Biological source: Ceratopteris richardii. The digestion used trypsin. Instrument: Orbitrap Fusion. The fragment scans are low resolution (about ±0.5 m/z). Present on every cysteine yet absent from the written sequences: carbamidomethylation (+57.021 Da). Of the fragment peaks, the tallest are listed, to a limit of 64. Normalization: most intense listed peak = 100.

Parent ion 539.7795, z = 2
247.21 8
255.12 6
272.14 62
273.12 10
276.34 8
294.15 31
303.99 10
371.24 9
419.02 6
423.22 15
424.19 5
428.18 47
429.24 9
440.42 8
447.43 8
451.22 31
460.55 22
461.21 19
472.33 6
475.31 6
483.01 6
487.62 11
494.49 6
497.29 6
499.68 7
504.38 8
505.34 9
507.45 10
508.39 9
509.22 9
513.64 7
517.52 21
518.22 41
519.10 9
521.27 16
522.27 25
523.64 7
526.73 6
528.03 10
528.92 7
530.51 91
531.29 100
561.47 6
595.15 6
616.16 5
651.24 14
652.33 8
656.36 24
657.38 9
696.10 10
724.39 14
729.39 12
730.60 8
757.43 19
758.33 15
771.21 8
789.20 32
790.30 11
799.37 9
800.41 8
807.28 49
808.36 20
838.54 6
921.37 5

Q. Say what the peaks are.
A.
m/z 530.51: precursor-18(2+)
m/z 272.14: y2
m/z 807.28: b8
m/z 428.18: y4
m/z 518.22: b5-18
m/z 294.15: a3
m/z 656.36: y6
m/z 808.36: b8 isotope
m/z 757.43: y7
m/z 423.22: b4
m/z 651.24: b6
m/z 371.24: y3
m/z 657.38: y6 isotope
m/z 519.10: b5-18 isotope
m/z 429.24: y4 isotope
m/z 504.38: y9(2+)
m/z 652.33: b6 isotope
m/z 255.12: y2-17
m/z 424.19: b4 isotope

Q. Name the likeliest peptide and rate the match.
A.
  ASYTLDGVPR, near certain, 99%